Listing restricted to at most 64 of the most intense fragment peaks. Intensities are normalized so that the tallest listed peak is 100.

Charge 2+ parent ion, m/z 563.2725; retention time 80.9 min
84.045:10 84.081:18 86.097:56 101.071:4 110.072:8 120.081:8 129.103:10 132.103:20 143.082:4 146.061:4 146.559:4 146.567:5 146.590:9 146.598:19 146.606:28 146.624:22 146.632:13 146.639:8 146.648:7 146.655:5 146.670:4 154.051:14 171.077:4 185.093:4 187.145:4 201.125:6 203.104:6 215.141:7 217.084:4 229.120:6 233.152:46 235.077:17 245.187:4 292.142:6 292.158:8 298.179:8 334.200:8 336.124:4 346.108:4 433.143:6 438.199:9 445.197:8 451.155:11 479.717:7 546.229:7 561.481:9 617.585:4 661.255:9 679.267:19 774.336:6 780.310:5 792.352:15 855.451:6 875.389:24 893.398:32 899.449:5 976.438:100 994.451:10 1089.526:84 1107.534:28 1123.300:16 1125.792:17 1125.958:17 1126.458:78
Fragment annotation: y1 (132.10); y2 (233.15); y3 (334.20); b2 (235.08); b3 (336.12); b4 (451.16); b6 (679.27); b7 (792.35); b8 (893.40); b9 (994.45); y2-H2O (215.14); b2-CH4SO (171.08); b4-H2O (433.14); b5-H2O (546.23); b6-H2O (661.26); b7-H2O (774.34); b8-H2O (875.39); b9-H2O (976.44); internal TT-H2O (185.09); internal DI-CO (201.13); internal TT (203.10); internal TD (217.08); internal DI (229.12); internal TDID (445.20); immonium L/I (86.10)
Proposed sequence: SM[Oxidation]TDIDLTTL (secure, 99%)
Elemental formula: C46H80N10O20S | Explained intensity: 45% | Cleavages seen: 7 of 9 | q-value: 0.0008 | Source protein: GA-binding protein alpha chain (GABPA, Q06546) | Order not shown by the fragments: S1-M2, I5-D6

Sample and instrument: This one is from Homo sapiens. The sample: run type: fraction series; strain: SK-N-MC expressing HLA-A*02:01; material: cells; health: Ewing sarcoma; treatment: untreated; extract: HLA class I peptides (bb7.2 immunoprecipitation); fraction: 6. The experiment did not involve protease digestion of the sample. The peptides were measured on Orbitrap Fusion.